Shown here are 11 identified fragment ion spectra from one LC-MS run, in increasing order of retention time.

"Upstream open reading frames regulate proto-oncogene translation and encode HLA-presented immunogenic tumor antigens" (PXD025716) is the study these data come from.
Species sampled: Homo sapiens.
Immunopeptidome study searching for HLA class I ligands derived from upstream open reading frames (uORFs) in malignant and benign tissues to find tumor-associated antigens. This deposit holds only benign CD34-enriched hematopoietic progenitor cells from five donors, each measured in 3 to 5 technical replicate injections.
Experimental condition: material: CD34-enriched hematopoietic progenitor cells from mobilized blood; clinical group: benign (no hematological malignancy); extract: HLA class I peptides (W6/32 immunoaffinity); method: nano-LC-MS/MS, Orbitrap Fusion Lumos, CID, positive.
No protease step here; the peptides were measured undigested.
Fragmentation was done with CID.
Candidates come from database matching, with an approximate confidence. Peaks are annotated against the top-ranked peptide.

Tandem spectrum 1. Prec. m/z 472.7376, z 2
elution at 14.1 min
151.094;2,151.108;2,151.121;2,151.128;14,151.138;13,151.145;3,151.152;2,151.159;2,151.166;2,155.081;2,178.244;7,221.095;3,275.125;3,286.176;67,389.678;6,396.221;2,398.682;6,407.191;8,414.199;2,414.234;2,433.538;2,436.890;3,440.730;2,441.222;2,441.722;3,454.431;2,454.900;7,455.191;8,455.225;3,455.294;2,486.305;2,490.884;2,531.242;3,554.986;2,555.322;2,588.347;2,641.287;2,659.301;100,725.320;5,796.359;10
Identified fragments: 155.081 (int(PG)), 275.125 (b2), 286.176 (y3), 396.221 (y4-H2O), 407.191 (b8++), 414.234 (y4), 531.242 (b5), 641.287 (b6-H2O), 659.301 (b6)
Likeliest peptide: HHGQAQPGL - secure
Modified residues: none
Molecular formula: C40H61N15O12
Matched intensity: 61%
Protein match: Constitutive coactivator of PPAR-gamma-like protein 2 (FAM120C, Q9NX05)
Observed mass: 943.461 Da

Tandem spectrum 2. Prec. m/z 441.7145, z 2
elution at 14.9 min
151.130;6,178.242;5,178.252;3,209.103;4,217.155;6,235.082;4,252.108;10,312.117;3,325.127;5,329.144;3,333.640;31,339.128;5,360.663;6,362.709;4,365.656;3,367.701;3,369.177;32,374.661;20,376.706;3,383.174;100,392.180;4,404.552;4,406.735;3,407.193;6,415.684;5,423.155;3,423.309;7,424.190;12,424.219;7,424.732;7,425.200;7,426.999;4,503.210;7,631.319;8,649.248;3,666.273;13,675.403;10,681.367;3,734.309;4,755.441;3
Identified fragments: 217.155 (y2), 235.082 (b2-NH3), 252.108 (b2), 325.127 (b6-NH3++), 333.640 (b6++), 374.661 (b7-NH3++), 383.174 (b7++), 503.210 (b5), 631.319 (y6), 649.248 (b6-NH3), 666.273 (b6)
Likeliest peptide: NHGGHYVV - secure
Modified residues: none
Molecular formula: C39H55N13O11
Matched intensity: 55%
Protein match: Ubiquitin carboxyl-terminal hydrolase 7 (USP7, Q93009)
Observed mass: 881.414 Da

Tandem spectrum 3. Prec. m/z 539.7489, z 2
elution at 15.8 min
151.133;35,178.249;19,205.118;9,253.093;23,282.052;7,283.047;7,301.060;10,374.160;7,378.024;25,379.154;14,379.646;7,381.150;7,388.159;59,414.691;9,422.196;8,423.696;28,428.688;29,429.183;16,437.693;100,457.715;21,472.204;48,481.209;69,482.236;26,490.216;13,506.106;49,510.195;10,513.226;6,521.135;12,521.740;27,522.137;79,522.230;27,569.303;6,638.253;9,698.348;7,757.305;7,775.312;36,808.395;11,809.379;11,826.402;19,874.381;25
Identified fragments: 205.118 (y2), 253.093 (b2), 379.154 (b6-H2O++), 379.646 (b6-NH3++), 381.150 (b3), 388.159 (b6++), 428.688 (b7-H2O++), 429.183 (b7-NH3++), 437.693 (b7++), 472.204 (b8-H2O++), 481.209 (b8++), 482.236 (y8++), 510.195 (b4), 569.303 (y5), 638.253 (b5), 698.348 (y6), 757.305 (b6-H2O), 775.312 (b6), 808.395 (y7-H2O), 809.379 (y7-NH3), 826.402 (y7), 874.381 (b7)
Likeliest peptide: DHQEQHVSV - secure
Modified residues: none
Molecular formula: C44H67N15O17
Matched intensity: 58%
Protein match: Nucleoprotein TPR (TPR, P12270)
Observed mass: 1077.483 Da

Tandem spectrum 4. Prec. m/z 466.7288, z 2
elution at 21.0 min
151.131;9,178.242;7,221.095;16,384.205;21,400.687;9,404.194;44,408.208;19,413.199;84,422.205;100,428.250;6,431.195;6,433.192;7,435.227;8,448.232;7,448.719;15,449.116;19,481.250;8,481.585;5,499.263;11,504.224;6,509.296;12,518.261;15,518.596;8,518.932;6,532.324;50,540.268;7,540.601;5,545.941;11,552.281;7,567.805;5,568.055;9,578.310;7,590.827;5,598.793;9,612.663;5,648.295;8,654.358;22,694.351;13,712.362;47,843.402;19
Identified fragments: 221.095 (y2), 413.199 (b8-H2O++), 422.205 (b8++), 694.351 (b7-H2O), 712.362 (b7), 843.402 (b8)
Likeliest peptide: TLHTSTAMA - probable
Modified residues: none
Molecular formula: C38H65N11O14S
Matched intensity: 41%
Observed mass: 931.443 Da

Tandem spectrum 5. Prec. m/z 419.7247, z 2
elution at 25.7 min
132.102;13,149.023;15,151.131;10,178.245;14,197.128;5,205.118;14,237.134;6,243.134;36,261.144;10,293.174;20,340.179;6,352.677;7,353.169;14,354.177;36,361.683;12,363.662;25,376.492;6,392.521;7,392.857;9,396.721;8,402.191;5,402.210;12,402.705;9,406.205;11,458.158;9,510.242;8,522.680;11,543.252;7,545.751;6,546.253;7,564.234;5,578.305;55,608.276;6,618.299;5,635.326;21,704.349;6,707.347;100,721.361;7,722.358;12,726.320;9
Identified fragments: 132.102 (y1), 237.134 (b2), 243.134 (y2-H2O), 261.144 (y2), 354.177 (b7++), 578.305 (b6), 707.347 (b7), 721.361 (y7-H2O)
Likeliest peptide: VHQGGVEL - probable
Modified residues: none
Molecular formula: C36H59N11O12
Matched intensity: 45%
Protein match: Kinetochore protein Spc24 (SPC24, Q8NBT2)
Observed mass: 837.435 Da

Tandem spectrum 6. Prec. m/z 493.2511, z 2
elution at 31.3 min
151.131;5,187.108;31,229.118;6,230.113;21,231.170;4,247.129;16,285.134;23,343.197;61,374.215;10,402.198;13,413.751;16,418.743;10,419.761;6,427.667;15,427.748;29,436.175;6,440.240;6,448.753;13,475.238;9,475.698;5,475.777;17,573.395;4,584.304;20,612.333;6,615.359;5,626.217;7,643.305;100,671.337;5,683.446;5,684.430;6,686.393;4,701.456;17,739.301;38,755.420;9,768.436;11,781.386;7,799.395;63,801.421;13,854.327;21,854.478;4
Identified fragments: 187.108 (y2), 230.113 (b2), 343.197 (b3), 402.198 (y4), 584.304 (b6), 643.305 (y7), 671.337 (b7), 781.386 (b8-H2O), 799.395 (b8)
Likeliest peptide: TQLPGSSQPA - secure
Modified residues: none
Molecular formula: C41H68N12O16
Matched intensity: 48%
Protein match: Secretory carrier-associated membrane protein 2 (SCAMP2, O15127)
Observed mass: 984.488 Da

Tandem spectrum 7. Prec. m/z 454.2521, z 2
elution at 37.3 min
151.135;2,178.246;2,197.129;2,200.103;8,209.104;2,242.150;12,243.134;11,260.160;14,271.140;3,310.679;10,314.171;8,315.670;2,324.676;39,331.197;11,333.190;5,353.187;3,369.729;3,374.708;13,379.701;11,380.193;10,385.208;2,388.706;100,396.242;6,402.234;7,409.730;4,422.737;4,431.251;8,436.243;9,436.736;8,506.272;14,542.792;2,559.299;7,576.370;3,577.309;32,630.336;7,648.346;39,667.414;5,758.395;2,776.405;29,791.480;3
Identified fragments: 200.103 (int(AQ)), 209.104 (b2), 242.150 (y2-H2O), 243.134 (y2-NH3), 260.160 (y2), 271.140 (int(AAQ)), 314.171 (y3-NH3), 315.670 (b7-H2O++), 324.676 (b7++), 331.197 (y3), 379.701 (b8-H2O++), 380.193 (b8-NH3++), 385.208 (y4-NH3), 388.706 (b8++), 402.234 (y4), 409.730 (y8-H2O++), 506.272 (b5), 559.299 (b6-H2O), 577.309 (b6), 630.336 (b7-H2O), 648.346 (b7), 758.395 (b8-H2O), 776.405 (b8)
Likeliest peptide: AHSPLAAQL - secure
Modified residues: none
Molecular formula: C40H66N12O12
Matched intensity: 81%
Protein match: Helicase MOV-10 (MOV10, Q9HCE1)
Observed mass: 906.490 Da

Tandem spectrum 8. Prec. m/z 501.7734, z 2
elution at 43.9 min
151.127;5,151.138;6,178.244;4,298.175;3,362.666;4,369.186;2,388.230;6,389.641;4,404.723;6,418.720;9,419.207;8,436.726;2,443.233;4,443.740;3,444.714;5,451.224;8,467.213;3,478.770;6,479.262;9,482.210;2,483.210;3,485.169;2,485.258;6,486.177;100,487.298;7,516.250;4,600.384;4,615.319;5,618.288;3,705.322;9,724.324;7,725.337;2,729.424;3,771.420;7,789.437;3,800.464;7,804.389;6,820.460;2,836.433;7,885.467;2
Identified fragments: 388.230 (y3), 443.233 (b8++), 487.298 (y4), 516.250 (b5), 600.384 (y5), 615.319 (b6), 729.424 (y6), 771.420 (b7), 800.464 (y7), 885.467 (b8)
Likeliest peptide: AMAELVRNV - secure
Modified residues: none
Molecular formula: C42H75N13O13S
Matched intensity: 17%
Protein match: Splicing regulator ARVCF (ARVCF, O00192)
Observed mass: 1001.532 Da

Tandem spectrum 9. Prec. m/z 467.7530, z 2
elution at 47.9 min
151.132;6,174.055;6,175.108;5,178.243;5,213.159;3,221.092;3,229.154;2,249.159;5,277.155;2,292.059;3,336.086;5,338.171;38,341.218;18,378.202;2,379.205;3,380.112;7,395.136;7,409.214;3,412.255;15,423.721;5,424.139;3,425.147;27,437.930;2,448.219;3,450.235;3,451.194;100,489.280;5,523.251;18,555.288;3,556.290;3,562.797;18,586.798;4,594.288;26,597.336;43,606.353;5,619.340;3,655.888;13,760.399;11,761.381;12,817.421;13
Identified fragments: 175.108 (y2), 213.159 (b2), 221.092 (int(YG)), 338.171 (y3), 341.218 (b3), 412.255 (b4), 448.219 (y4-H2O), 523.251 (y5), 594.288 (y6), 597.336 (b6), 760.399 (b7), 817.421 (b8)
Likeliest peptide: VLQAGQYGV - secure
Modified residues: none
Molecular formula: C42H67N11O13
Matched intensity: 43%
Protein match: DNA (cytosine-5)-methyltransferase 1 (DNMT1, P26358)
Observed mass: 933.491 Da

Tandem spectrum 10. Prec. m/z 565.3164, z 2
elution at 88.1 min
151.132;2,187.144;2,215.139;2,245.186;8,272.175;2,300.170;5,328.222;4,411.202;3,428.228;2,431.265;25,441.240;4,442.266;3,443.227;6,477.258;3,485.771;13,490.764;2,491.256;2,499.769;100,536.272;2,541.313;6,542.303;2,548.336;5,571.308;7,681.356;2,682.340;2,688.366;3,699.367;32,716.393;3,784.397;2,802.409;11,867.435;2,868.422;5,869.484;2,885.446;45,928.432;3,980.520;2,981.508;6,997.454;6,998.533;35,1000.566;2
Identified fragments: 187.144 (a2), 215.139 (b2), 245.186 (y2), 272.175 (int(WL-CO)), 300.170 (int(WL)), 328.222 (b3), 428.228 (int(QWL)), 431.265 (y3), 442.266 (b4), 541.313 (y4-H2O), 542.303 (y4-NH3), 571.308 (b5), 681.356 (b6-H2O), 682.340 (b6-NH3), 688.366 (y5), 699.367 (b6), 784.397 (y6-H2O), 802.409 (y6), 867.435 (b7-H2O), 868.422 (b7-NH3), 885.446 (b7), 980.520 (b8-H2O), 981.508 (b8-NH3), 998.533 (b8)
Likeliest peptide: TLINEQWLL - secure
Modified residues: none
Molecular formula: C53H84N12O15
Matched intensity: 58%
Observed mass: 1128.618 Da

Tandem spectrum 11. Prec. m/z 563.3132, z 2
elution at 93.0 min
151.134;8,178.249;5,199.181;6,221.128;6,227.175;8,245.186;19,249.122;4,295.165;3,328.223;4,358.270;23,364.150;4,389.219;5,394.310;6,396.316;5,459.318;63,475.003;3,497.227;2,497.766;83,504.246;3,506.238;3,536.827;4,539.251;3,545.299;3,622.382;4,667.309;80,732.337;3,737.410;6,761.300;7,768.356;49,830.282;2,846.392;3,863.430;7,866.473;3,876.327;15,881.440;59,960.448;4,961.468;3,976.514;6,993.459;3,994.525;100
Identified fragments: 227.175 (y2-H2O), 245.186 (y2), 328.223 (int(TLL)), 358.270 (y3), 389.219 (b3), 459.318 (y4), 504.246 (b4), 622.382 (y5), 667.309 (b5), 737.410 (y6), 768.356 (b6), 863.430 (b7-H2O), 881.440 (b7), 976.514 (b8-H2O), 994.525 (b8)
Likeliest peptide: FLQDYTLLI - secure
Modified residues: none
Molecular formula: C55H84N10O15
Matched intensity: 70%
Protein match: SUMO-activating enzyme subunit 2 (UBA2, Q9UBT2)
Observed mass: 1124.612 Da